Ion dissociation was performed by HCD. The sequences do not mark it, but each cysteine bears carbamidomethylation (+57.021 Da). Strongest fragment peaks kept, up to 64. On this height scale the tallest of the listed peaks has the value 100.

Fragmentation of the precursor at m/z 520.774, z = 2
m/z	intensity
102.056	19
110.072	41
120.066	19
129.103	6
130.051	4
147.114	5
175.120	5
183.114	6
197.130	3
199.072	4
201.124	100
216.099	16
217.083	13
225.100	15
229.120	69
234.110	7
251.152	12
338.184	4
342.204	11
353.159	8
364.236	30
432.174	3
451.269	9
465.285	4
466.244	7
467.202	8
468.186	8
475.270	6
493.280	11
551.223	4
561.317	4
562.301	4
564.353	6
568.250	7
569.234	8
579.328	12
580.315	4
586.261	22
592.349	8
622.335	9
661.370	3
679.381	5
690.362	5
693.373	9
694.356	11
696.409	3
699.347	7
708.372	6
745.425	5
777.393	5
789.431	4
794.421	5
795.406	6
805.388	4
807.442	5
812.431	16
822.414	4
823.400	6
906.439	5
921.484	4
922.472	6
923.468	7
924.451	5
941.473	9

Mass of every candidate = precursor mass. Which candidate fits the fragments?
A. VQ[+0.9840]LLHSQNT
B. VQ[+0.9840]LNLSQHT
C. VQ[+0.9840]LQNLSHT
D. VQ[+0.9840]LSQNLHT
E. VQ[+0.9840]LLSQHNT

A.

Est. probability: 0.99
Explained peaks:
- y1, 120.066
- y2, 234.110
- y5, 586.261
- y6, 699.347
- y7, 812.431
- y8, 941.473
- b2, 229.120
- b3, 342.204
- b5, 592.349
- b6, 679.381
- b7, 807.442
- b8, 921.484
- y1-H2O, 102.056
- y2-H2O, 216.099
- y2-NH3, 217.083
- y4-NH3, 432.174
- y5-H2O, 568.250
- y5-NH3, 569.234
- y7-H2O, 794.421
- y7-NH3, 795.406
- y8-H2O, 923.468
- y8-NH3, 924.451
- b6-H2O, 661.370
- b7-H2O, 789.431
- a2, 201.124
- a5, 564.353
- HS internal, 225.100
- LH internal, 251.152
- LHS internal, 338.184
- HSQ internal, 353.159
- LLH internal, 364.236
- LLHS internal, 451.269
- LHSQ internal, 466.244
- HSQN internal, 467.202
- Q[+0.9840]LLH internal, 493.280
- Imm-H, 110.072